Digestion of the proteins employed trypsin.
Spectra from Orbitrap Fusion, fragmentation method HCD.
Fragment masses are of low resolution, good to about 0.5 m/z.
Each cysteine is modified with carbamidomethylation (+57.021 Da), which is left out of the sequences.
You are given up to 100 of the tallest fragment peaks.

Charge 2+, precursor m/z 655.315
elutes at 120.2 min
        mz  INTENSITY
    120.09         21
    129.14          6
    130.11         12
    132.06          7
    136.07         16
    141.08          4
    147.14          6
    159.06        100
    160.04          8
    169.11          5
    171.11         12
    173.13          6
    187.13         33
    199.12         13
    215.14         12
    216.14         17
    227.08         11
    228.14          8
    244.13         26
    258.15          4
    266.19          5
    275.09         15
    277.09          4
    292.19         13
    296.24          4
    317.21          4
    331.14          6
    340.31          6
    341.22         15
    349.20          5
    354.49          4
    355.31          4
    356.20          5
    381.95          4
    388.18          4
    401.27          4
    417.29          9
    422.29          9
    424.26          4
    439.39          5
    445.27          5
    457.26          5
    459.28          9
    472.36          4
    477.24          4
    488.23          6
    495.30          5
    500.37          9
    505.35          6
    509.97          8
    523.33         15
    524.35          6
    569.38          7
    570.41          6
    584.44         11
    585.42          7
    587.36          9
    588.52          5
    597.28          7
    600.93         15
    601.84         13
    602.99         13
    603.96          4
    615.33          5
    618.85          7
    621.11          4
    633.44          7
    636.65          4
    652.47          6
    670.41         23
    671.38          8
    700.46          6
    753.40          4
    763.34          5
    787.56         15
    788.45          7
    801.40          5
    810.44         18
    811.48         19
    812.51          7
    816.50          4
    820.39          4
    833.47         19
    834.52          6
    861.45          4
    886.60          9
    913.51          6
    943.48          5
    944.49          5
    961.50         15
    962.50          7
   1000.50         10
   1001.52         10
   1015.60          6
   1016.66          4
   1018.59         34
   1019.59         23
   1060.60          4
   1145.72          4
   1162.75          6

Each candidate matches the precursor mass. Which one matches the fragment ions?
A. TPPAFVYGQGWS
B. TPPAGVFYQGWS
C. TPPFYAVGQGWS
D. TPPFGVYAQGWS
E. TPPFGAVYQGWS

It is B, TPPAGVFYQGWS. Per candidate, the matched b and y ions number 9 for A, 14 for B, 9 for C, 10 for D and 11 for E.

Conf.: confident
Peak annotations: y2 at 292.19, y4 at 477.24, y7 at 886.60, b2 at 199.12, b3 at 296.24, b5 at 424.26, b6 at 523.33, b7 at 670.41, b8 at 833.47, b9 at 961.50, b10 at 1018.59, y3-H2O at 331.14, y4-H2O at 459.28, b6-H2O at 505.35, b7-H2O at 652.47, b9-NH3 at 944.49, b10-H2O at 1000.50, b10-NH3 at 1001.52, a2 at 171.11, a6 at 495.30, F immonium at 120.09, Y immonium at 136.07, W immonium at 159.06, b6 iso1 at 524.35, b7 iso1 at 671.38, b8 iso1 at 834.52, b9 iso1 at 962.50, b10 iso1 at 1019.59